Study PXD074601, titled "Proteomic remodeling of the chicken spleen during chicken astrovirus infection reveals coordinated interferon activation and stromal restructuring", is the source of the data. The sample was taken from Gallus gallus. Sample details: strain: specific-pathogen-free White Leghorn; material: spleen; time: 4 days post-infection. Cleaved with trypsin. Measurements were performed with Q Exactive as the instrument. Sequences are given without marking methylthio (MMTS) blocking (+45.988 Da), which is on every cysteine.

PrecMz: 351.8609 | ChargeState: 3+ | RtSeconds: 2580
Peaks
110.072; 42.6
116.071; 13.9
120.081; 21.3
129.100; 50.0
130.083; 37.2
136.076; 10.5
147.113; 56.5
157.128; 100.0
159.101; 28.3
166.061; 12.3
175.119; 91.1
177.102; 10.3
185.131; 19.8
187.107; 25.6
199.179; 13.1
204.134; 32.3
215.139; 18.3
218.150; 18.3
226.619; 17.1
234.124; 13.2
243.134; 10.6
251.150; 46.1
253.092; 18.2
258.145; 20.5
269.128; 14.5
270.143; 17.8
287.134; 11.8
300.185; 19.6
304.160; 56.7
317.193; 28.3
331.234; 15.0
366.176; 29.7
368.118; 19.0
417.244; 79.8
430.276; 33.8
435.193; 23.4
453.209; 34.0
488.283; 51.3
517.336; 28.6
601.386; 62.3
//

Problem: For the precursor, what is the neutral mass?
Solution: The expression (m/z − 1.00728) × 3 evaluates to 1052.561 Da.

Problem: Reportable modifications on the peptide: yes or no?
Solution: No modification to report.

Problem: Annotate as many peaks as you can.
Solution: 175.119 (y1+ +R); 304.160 (y2+ +E); 417.244 (y3+ +L); 488.283 (y4+ +A); 251.150 (b2+ +LH); 366.176 (b3+ +D); 453.209 (b4+ +S); 287.134 (y2-NH3+); 435.193 (b4-H2O+); 110.072 (imm(H))

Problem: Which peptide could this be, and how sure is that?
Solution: LHDSLALER - almost certain